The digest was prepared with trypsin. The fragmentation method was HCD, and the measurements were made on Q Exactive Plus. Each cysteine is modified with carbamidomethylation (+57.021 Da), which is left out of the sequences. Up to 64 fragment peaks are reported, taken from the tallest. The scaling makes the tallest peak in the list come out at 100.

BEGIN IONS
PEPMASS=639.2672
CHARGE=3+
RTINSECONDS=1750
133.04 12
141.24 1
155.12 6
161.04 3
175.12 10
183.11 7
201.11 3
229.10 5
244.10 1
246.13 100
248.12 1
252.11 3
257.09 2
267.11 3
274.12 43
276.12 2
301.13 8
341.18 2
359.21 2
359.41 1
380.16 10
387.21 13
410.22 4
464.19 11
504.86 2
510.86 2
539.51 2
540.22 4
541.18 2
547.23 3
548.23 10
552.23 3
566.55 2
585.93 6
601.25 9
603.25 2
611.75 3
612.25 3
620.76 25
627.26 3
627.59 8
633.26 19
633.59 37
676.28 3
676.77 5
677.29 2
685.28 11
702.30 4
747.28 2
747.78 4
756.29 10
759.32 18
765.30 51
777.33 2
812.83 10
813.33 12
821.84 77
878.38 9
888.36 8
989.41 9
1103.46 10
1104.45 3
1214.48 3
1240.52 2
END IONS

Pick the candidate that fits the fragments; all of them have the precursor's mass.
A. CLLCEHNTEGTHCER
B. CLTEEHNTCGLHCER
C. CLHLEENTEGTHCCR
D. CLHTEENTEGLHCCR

Candidate A, CLLCEHNTEGTHCER.

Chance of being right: 0.99
Annotation: y1 = 175.12, y3 = 464.19, y4 = 601.25, y4 2+ = 301.13, y5 = 702.30, y6 = 759.32, y6 2+ = 380.16, y7 = 888.36, y8 = 989.41, y9 = 1103.46, y9 2+ = 552.23, y10 = 1240.52, y10 2+ = 620.76, y11 2+ = 685.28, y12 2+ = 765.30, y13 2+ = 821.84, y13 3+ = 548.23, y14 2+ = 878.38, y14 3+ = 585.93, b2 = 274.12, b3 = 387.21, b4 = 547.23, b5 = 676.28, b6 = 813.33, b10 = 1214.48, y10-H2O 2+ = 611.75, y10-NH3 2+ = 612.25, y11-NH3 2+ = 676.77, y12-H2O 2+ = 756.29, y13-H2O 2+ = 812.83, a1 = 133.04, a2 = 246.13, a3 = 359.21, p-H2O 3+ = 633.26, p-NH3 3+ = 633.59, int. HN = 252.11, int. EH = 267.11, int. LCEH = 540.22, int. CEHN = 541.18